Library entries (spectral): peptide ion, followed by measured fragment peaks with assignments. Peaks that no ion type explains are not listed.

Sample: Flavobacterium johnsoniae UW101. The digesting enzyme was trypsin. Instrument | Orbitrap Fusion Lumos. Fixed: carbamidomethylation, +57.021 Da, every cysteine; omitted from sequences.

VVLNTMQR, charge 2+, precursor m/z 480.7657
171.148 [6245] [a2]; 175.118 [741] [y1]
185.164 [380] [int(VL-CO)]; 199.143 [2971] [b2]
213.159 [191] [int(VL)]; 216.096 [109] [int(NT)]
228.133 [353] [int(LN)]; 286.150 [458] [y2-NH3]
303.177 [313] [y2]; 311.170 [201] [int(LNT-H2O)]
312.227 [118] [b3]; 316.151 [159] [y5-H2O++]
329.181 [319] [int(LNT)]; 372.692 [121] [y6-H2O++]
417.190 [245] [y3-NH3]; 434.216 [662] [y3]
517.253 [149] [y4-H2O]; 518.236 [130] [y4-NH3]
535.263 [1478] [y4]; 631.294 [366] [y5-H2O]
632.280 [799] [y5-NH3]; 649.305 [4282] [y5]
744.377 [414] [y6-H2O]; 745.364 [967] [y6-NH3]
762.388 [10000] [y6]; 844.431 [180] [y7-NH3]
861.455 [1356] [y7]
Estimated probability: 99%

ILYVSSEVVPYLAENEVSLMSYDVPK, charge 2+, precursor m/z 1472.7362
199.179 [3040] [a2]; 226.154 [1224] [y2-H2O]
227.174 [7832] [b2]; 244.164 [8086] [y2]
286.102 [1859] [int(SSE-H2O)]; 304.113 [1989] [int(SSE)]
316.149 [2061] [int(SEV)]; 332.159 [1694] [int(SLM)]
343.233 [1860] [y3]; 350.169 [2324] [int(YVS)]
366.129 [1823] [int(SYD)]; 374.205 [3044] [int(PYL)]
376.221 [2817] [int(LYV)]; 390.237 [10000] [b3]
403.181 [6562] [int(VSSE)]; 415.216 [1174] [int(SEVV)]
425.237 [1761] [int(EVVP)]; 445.242 [4299] [int(PYLA)]
458.258 [1281] [y4]; 461.310 [2020] [a4]
463.253 [1320] [int(LYVS)]; 489.305 [3306] [b4]
497.169 [1704] [int(MSYD)]; 574.284 [3499] [int(PYLAE)]
576.337 [2507] [b5]; 621.321 [1705] [y5]
645.358 [1403] [b6-H2O]; 688.326 [1836] [int(PYLAEN)]
708.352 [3984] [y6]; 774.400 [6001] [b7-H2O]
792.409 [5107] [b7]; 839.393 [4233] [y7]
873.468 [2026] [b8-H2O]; 891.476 [5117] [b8]
952.475 [2008] [y8]; 1039.507 [5107] [y9]
1138.574 [2593] [y10]; 1381.654 [1890] [y12]
1510.707 [1675] [y13]; 1581.733 [2367] [y14]
1937.913 [1221] [y17-NH3]; 1954.933 [7661] [y17]
Estimated probability: 99%

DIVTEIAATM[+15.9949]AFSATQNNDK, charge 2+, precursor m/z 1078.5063
201.122 [8574] [a2]; 203.102 [876] [int(TE-CO)]
229.117 [10000] [b2]; 231.096 [3892] [int(TE)]
262.139 [1107] [y2]; 312.154 [2189] [int(VTE-H2O)]
328.185 [3335] [b3]; 330.165 [1451] [int(VTE)]
344.180 [1366] [int(TEI)]; 376.180 [2461] [y3]
411.222 [4270] [b4-H2O]; 415.219 [1041] [int(TEIA)]
429.232 [1937] [b4]; 473.197 [1820] [y4-NH3]
490.223 [4216] [y4]; 530.280 [908] [a5]
540.264 [6934] [b5-H2O]; 558.275 [3652] [b5]
600.267 [1165] [y5-H2O]; 601.257 [2937] [y5-NH3]
618.283 [2004] [y5]; 671.356 [1322] [b6]
702.303 [1233] [y6-NH3]; 719.326 [5322] [y6]
742.395 [1478] [b7]; 773.342 [1222] [y7-NH3]
790.364 [3625] [y7]; 860.373 [1392] [y8-NH3]
877.396 [6021] [y8]; 896.466 [903] [b9-H2O]
1007.446 [804] [y9-NH3]; 1024.462 [3464] [y9]
1095.500 [3069] [y10]; 1178.539 [3245] [y11-CH4SO]
1242.532 [1031] [y11]; 1279.586 [2231] [y12-CH4SO]
1343.580 [1476] [y12]; 1350.620 [3572] [y13-CH4SO]
1414.613 [1788] [y13]; 1421.658 [2803] [y14-CH4SO]
1485.660 [1051] [y14]; 1486.651 [1104] [y14 isotope]
1534.746 [900] [y15-CH4SO]
Estimated probability: 99%